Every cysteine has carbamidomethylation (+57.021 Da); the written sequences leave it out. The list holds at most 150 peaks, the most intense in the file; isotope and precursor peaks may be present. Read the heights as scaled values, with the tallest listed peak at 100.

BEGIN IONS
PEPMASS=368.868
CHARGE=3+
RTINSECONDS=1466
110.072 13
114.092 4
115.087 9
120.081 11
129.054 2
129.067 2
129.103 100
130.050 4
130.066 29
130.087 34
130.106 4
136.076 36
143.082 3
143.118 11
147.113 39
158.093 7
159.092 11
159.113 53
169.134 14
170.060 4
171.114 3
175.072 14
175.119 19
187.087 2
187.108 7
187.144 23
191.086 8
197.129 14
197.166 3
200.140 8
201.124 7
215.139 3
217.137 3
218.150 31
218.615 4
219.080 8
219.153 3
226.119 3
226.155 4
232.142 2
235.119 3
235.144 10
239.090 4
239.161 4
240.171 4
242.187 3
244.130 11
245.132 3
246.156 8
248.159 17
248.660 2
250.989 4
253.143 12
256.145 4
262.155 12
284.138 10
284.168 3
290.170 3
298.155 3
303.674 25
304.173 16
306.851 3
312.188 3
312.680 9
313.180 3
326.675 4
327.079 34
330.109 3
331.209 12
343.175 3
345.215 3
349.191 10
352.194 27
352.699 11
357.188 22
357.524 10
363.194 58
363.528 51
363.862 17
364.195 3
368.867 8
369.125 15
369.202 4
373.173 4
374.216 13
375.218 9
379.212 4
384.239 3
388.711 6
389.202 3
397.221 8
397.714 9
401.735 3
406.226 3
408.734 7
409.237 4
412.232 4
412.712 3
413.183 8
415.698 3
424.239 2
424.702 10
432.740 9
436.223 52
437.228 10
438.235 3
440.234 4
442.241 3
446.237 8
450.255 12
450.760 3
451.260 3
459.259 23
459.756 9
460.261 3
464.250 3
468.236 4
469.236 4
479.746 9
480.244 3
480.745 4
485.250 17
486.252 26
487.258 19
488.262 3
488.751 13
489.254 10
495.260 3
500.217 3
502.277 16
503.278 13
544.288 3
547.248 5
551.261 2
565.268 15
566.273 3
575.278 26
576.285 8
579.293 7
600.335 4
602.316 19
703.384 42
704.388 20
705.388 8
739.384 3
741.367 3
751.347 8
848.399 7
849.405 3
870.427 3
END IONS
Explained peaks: 129.103 is b2^2; 130.087 is y1-NH3; 147.113 is y1; 159.092 is imm(W); 200.140 is y2-H2O; 201.124 is y2-NH3; 218.150 is y2; 218.615 is y4^2; 219.153 is y2 13C; 240.171 is b2-NH3; 262.155 is b4-NH3^2; 326.675 is b5-NH3^2; 349.191 is y3; 363.194 is prec-NH3^3; 363.528 is prec-NH3^3 13C; 363.862 is prec-NH3^3 13C2; 364.195 is prec-NH3^3 13C3; 368.867 is prec^3; 369.202 is prec^3 13C; 412.232 is int. KPW; 413.183 is int. PWE; 415.698 is y7-H2O^2; 424.702 is y7^2; 436.223 is y4; 437.228 is y4 13C; 438.235 is y4 13C2; 479.746 is b8^2; 480.244 is b8^2 13C; 488.751 is y8^2; 489.254 is y8^2 13C; 500.217 is int. PWES; 565.268 is y5; 566.273 is y5 13C; 739.384 is b6-NH3; 751.347 is y6; 848.399 is y7; 849.405 is y7 13C; 870.427 is b7-NH3
Proposed peptide: KKPWESMAK (0.99)
Modified residues: none; Elemental formula: C50H81N13O13S; Intensity explained: 36%; Bond coverage: 8 of 8; From protein: Galactosylceramide sulfotransferase (GAL3ST1, Q99999)

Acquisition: The sample material stems from Homo sapiens. The experiment used HCD for fragmentation.